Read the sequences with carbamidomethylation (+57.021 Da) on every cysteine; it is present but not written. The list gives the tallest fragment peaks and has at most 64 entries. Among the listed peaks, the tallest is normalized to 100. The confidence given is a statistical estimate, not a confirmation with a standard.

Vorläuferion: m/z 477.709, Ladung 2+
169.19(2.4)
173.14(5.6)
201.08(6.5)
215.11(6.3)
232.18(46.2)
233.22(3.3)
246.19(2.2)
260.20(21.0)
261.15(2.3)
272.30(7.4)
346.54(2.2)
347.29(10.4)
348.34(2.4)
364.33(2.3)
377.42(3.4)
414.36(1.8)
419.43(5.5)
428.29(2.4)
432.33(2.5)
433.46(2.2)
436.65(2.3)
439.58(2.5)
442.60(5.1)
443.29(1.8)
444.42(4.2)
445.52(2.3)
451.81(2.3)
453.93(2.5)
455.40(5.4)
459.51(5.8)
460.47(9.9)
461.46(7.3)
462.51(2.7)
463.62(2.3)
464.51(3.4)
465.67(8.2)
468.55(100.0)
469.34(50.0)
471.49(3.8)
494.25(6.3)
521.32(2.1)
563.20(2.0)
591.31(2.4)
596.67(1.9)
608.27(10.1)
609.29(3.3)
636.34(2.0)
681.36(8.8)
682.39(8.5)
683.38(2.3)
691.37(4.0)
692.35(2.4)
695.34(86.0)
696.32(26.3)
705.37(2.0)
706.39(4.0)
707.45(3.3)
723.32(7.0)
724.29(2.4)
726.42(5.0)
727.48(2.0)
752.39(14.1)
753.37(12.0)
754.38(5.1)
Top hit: CVSNFDGR
Certainty: 95%
Modifications: only the fixed ones; Share of listed intensity explained: 58%; Cleavages seen: 3 of 7; From protein: Sushi, von Willebrand factor type A, EGF and pentraxin domain-containing protein 1 (A0A8W8JQB4); Location: 1924-1931; Taxon: Magallana gigas; Measured neutral mass: 953.403 Da; Order taken from the database: C1-V2, S3-N4, F5-D6, G7-R8
Marked peaks:
215.11 → y2-NH3
232.18 → y2 or a2
260.20 → b2
347.29 → y3 or b3
443.29 → b4-H2O
468.55 → p-H2O 2+
494.25 → y4
608.27 → y5 or b5
695.34 → y6
696.32 → y6 isotope
705.37 → b6-H2O
723.32 → b6
724.29 → b6 isotope
752.39 → a7

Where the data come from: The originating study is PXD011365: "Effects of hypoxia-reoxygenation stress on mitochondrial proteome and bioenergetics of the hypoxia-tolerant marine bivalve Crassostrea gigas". The sample was prepared from Magallana gigas. Recorded for this sample: material: gill mitochondria; extract: phosphoprotein-enriched mitochondrial proteins. The digesting enzyme was trypsin. MS2 resolution: low (0.5 m/z tolerance).